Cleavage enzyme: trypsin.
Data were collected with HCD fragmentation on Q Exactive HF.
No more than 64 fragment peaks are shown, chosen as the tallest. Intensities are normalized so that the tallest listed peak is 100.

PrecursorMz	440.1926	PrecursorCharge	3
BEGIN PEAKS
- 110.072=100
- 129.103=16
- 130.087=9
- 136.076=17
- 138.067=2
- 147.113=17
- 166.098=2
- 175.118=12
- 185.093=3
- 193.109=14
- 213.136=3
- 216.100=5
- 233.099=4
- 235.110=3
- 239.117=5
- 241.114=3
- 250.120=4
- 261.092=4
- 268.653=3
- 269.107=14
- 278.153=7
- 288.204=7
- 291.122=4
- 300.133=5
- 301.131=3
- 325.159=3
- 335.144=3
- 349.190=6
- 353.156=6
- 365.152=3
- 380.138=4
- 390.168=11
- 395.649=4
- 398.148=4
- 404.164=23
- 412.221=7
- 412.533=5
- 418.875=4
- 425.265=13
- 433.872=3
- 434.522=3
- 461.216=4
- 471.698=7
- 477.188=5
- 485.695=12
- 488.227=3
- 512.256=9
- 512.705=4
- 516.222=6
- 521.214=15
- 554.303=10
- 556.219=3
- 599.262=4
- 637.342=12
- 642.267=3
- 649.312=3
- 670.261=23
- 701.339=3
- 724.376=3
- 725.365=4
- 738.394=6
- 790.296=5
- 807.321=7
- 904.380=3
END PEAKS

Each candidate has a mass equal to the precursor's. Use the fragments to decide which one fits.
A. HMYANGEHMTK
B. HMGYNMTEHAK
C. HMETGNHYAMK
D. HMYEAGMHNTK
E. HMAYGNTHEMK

Result: C, HMETGNHYAMK.

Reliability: confident, 99%
Assignments:
  110.072 imm H
  404.164 b(7)++
  670.261 b(6)
  136.076 imm Y
  147.113 y(1)
  129.103 y(1)-H2O
  521.214 b(9)++
  269.107 b(2)
  485.695 b(8)++
  130.087 y(1)-NH3
  512.256 y(4)
  278.153 y(2)
  807.321 b(7)
  349.190 y(3)
  790.296 b(7)-NH3
  380.138 b(3)-H2O
  512.705 b(9)-NH3++
  261.092 int. ME
  395.649 b(7)-NH3++
  398.148 b(3)
  461.216 y(8)++
  241.114 a(2)
  235.110 int. YA
  434.522 parent-NH3+++
  649.312 y(5)
  325.159 y(5)++
  301.131 int. HY
  642.267 a(6)
  556.219 b(5)
Likely co-fragmented peptide: HTNYTM(ox)EHIR, 3+, precursor 439.87. Ions: y(1) 175.118, y(2) 288.204, b(3) 353.156, y(3) 425.265, b(4) 516.222, y(4) 554.303, y(5) 701.339